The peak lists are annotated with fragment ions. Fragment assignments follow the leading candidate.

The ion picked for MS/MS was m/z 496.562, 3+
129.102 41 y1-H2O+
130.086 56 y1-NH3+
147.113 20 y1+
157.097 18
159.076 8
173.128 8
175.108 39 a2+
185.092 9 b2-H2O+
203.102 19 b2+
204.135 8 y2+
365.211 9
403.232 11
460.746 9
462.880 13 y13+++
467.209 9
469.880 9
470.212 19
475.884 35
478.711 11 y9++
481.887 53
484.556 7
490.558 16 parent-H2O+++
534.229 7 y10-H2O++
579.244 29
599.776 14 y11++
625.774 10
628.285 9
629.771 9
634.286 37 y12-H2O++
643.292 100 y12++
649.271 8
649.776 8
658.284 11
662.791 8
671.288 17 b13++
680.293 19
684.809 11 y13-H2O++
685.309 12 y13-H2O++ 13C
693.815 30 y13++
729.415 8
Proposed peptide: TTSLEKPSEAMAGK with a calcium ion in place of two protons (+37.947 Da); the site is not settled [40%]; alternatively none of these [60%]
Neutral mass: 1486.664 Da

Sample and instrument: Source organism: Arabidopsis thaliana. Recorded for this sample: material: seedling nuclei; time: 10 days old; genotype: DEK3 T313A-GFP (phospho-null); treatment: GFP immunoprecipitation; extract: anti-GFP pull-down of cross-linked nuclear extract. The digestion used trypsin. Which instrument and fragmentation? Q Exactive and HCD.